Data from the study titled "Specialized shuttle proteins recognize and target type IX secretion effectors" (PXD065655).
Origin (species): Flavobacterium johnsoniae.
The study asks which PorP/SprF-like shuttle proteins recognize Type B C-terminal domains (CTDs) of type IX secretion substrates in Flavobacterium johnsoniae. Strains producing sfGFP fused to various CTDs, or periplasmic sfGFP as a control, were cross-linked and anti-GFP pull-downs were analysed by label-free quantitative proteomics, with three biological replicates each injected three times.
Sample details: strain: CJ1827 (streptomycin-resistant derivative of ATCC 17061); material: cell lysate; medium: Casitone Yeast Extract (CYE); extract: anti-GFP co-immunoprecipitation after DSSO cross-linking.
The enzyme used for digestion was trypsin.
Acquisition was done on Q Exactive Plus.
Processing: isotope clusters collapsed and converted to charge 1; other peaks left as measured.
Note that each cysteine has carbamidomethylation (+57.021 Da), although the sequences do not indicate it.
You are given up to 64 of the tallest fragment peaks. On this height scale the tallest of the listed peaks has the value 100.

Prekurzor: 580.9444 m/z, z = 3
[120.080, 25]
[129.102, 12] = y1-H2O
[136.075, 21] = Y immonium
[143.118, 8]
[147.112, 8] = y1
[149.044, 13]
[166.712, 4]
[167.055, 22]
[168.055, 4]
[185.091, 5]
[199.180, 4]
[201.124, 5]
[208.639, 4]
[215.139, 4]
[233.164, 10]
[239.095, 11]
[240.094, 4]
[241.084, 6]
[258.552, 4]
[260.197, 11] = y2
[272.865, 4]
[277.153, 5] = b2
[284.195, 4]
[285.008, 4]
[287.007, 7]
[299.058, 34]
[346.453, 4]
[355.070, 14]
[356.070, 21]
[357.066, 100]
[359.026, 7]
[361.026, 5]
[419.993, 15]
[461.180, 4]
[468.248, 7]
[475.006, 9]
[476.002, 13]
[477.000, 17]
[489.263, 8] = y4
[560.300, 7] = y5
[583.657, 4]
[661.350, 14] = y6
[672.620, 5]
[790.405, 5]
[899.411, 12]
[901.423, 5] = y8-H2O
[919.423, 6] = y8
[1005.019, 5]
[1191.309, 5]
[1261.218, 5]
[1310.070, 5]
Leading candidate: YLTDTVEEETANDIK, probability 0.99
Molecular formula: C74H117N17O31
Explained intensity: 18%
Backbone bonds with an ion: 7 of 14
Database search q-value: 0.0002
Order taken from the database: Y1-L2, T3-E7, N12-D13